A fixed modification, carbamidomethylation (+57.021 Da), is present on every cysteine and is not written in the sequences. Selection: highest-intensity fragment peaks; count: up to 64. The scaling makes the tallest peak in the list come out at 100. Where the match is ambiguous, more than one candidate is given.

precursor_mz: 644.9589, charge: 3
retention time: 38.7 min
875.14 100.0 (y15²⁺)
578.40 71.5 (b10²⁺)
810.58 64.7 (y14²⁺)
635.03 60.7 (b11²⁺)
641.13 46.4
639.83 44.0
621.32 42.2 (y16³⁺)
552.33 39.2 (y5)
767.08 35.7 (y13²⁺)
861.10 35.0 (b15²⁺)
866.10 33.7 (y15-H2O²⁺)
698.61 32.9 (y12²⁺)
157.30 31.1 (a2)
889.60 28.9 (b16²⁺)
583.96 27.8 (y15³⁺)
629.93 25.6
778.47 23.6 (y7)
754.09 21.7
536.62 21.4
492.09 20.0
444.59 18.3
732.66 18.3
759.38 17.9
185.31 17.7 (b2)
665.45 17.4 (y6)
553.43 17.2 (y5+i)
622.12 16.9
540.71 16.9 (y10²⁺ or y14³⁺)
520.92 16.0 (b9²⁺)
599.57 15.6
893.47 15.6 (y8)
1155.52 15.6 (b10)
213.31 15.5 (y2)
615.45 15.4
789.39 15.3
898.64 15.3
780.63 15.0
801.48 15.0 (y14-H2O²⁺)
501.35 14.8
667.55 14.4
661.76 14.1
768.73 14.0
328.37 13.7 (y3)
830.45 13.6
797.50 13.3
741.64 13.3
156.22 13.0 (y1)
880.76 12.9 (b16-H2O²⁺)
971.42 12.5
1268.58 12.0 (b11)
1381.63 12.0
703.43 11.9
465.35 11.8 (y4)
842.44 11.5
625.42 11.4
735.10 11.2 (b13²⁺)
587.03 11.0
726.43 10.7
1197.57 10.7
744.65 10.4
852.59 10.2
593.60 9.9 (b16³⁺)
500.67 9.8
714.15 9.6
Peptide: ALESHCRADDLISHDGH
Assignment confidence: very high, 99%
Modifications: only the fixed ones; Explained intensity: 61%; Bond coverage: 13 of 16; Order not shown by the fragments: C6-D9

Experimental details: Species of origin: Pogona vitticeps. The sample was digested using trypsin. Instrument used: Orbitrap Fusion Lumos. Expect fragment mass errors of up to 0.5 m/z.